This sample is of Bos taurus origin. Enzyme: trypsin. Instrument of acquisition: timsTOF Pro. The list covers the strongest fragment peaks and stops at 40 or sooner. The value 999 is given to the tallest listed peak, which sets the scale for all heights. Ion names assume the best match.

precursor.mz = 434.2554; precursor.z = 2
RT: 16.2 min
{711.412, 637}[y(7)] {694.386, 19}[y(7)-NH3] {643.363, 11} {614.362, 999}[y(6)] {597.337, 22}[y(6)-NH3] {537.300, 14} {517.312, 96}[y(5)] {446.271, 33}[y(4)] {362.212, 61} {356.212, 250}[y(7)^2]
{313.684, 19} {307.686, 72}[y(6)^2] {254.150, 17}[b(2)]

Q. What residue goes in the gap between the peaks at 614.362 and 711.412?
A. Delta = 97.050; match: proline (P) (residue mass 97.053).

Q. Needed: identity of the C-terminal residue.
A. The residue is arginine (R).

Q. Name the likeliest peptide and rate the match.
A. {"(+57.02)-VPPASALR": "85%"}

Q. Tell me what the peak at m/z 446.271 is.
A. The ion y(4) gives the peak at m/z 446.271; it corresponds to the last 4 residues (SALR), charge 1+.

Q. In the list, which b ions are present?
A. b2.